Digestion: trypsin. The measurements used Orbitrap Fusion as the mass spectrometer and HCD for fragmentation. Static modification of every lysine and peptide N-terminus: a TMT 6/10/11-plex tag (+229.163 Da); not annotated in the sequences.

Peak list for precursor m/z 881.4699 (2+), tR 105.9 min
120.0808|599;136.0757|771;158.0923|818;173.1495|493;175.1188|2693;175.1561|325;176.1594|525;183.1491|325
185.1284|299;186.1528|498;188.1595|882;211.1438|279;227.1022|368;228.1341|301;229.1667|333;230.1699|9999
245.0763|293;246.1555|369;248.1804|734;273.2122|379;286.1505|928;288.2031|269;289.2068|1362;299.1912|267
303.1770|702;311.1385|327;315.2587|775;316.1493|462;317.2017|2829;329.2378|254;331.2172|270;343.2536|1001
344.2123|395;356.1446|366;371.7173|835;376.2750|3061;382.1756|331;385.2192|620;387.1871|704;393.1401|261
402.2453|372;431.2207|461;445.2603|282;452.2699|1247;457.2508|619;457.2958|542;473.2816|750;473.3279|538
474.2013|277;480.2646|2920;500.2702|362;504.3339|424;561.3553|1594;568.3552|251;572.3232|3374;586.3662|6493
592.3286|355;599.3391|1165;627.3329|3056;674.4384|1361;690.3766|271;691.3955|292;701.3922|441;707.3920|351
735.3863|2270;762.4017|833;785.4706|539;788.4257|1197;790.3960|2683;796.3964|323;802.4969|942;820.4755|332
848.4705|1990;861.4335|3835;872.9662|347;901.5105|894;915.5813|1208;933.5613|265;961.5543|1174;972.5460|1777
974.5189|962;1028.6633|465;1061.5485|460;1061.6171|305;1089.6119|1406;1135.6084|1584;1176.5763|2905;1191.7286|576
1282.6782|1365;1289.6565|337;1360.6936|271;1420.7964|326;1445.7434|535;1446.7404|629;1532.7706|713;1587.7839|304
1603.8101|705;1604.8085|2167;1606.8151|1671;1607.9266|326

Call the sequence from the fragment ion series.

The precursor ion (m/z 881.4699, charge 2+) has a neutral mass of 1760.925 Da.

y series (read from the C-terminus; start 19.018, water plus a proton):
y1 175.1188: +156.1010 = R
y2 246.1555: +71.0367 = A
y3 303.1770: +57.0215 = G
y4 402.2453: +99.0683 = V
y5 473.2816: +71.0363 = A
y6 586.3662: +113.0846 = L/I
y7 701.3922: +115.0260 = D
y8 788.4257: +87.0335 = S
y9 901.5105: +113.0848 = L/I
y10 972.5460: +71.0355 = A
y11 1135.6084: +163.0624 = Y
y12 1282.6782: +147.0698 = F
y13 1445.7434: +163.0652 = Y
Delta (MH+ - last y): 316.19 = S with the terminal +229.16

b series | from N-terminus | start H+ (1.007):
b1 317.2017: +316.1944 = S with the terminal +229.16
b2 480.2646: +163.0629 = Y
b3 627.3329: +147.0683 = F
b4 790.3960: +163.0631 = Y
b5 861.4335: +71.0375 = A
b6 974.5189: +113.0854 = L/I
b7 1061.5485: +87.0296 = S
b8 1176.5763: +115.0278 = D
b9 1289.6565: +113.0802 = L/I
b10 1360.6936: +71.0371 = A

The peptide matched here is SYFYAISDIAVGAR; its mass is calculated as 1760.930 Da. Telling L from I takes more than these masses.

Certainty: firm
Ions assigned: 230.17 [intact tag], 586.37 [y6], 861.43 [b5], 627.33 [b3], 480.26 [b2], 1176.58 [b8], 317.20 [b1], 175.12 [y1], 790.40 [b4], 972.55 [y10], 1135.61 [y11], 1282.68 [y12], 289.21 [a1], 452.27 [a2], 788.43 [y8], 599.34 [a3], 974.52 [b6], 286.15 [y3-NH3], 901.51 [y9], 762.40 [a4], 158.09 [y1-NH3], 136.08 [imm. Y], 473.28 [y5], 387.19 [int(AISD)], 303.18 [y3], 1446.74 [y13 iso1], 385.22 [y4-NH3], 120.08 [imm. F], 1445.74 [y13], 316.15 [int(ISD)], 1061.55 [b7], 701.39 [y7], 402.25 [y4], 246.16 [y2], 1289.66 [b9], 382.18 [int(FYA)], 311.14 [int(YF)], 228.13 [int(AVG)], 185.13 [int(AI)], 474.20 [int(YFY)], 1360.69 [b10]
Further peaks fit a co-eluting peptide: LNDYILQLGQK/2 at m/z 882.03, with 376.28 [y1], 457.30 [b2], 504.33 [y2], 561.36 [y3], 572.32 [b3], 674.44 [y4], 735.39 [b4], 802.50 [y5], 848.47 [b5], 915.58 [y6], 961.55 [b6], 1028.66 [y7], 1089.61 [b7], 1191.73 [y8], 1420.80 [y10]